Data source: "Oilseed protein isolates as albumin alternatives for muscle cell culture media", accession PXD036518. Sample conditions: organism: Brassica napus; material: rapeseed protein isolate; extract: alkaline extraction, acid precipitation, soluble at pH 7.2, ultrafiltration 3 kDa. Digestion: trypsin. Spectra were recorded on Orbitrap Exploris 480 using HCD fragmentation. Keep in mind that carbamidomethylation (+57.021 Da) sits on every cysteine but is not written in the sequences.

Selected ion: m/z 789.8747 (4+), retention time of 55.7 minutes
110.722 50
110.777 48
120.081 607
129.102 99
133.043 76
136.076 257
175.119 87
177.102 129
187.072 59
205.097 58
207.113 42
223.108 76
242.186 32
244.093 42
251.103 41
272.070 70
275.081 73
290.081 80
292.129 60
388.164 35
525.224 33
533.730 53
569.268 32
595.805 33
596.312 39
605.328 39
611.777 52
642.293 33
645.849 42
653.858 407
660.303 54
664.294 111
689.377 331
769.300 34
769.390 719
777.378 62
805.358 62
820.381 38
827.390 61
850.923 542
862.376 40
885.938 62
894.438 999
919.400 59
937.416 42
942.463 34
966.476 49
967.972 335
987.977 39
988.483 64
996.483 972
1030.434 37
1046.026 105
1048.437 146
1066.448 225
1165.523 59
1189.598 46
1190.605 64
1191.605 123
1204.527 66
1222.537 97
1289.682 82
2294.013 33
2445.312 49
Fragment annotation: 175.119 y1 | 827.390 y6 | 605.328 y9^2 | 653.858 y10^2 | 689.377 y11^2 | 769.390 y12^2 | 850.923 y13^2 | 894.438 y14^2 | 967.972 y15^2 | 996.483 y16^2 | 1046.026 y17^2 | 290.081 b2 | 660.303 b5 | 937.416 b8 | 1066.448 b9 | 533.730 b9^2 | 1165.523 b10 | 1222.537 b11 | 611.777 b11^2 | 777.378 b20^3 | 1289.682 y10-NH3 | 885.938 y14-NH3^2 | 987.977 y16-NH3^2 | 272.070 b2-H2O | 642.293 b5-H2O | 805.358 b6-H2O | 862.376 b7-H2O | 919.400 b8-H2O | 1048.437 b9-H2O | 1204.527 b11-H2O | 177.102 int(GF-CO) | 187.072 int(GE) | 205.097 int(GF) | 223.108 int(SY-CO) | 242.186 int(LK) | 244.093 int(GGE) | 251.103 int(SY) | 292.129 int(GFS) | 120.081 F immonium | 133.043 C(cam) immonium | 136.076 Y immonium | 988.483 y16-NH3^2 isotope
Peptide: ECLKEYGGEVGFSYCAPLIRPTFCFR
Match probability: 99%
Lower-ranked matches: none found
Modifications: only the fixed ones; Precursor mass error: +0.9 ppm; Intensity explained: 87%; Bond coverage: 14 of 25; Precursor neutral mass: 3155.470 Da; Order taken from the database: E1-C2, L3-E5, Y6-G8, L18-R20, P21-F25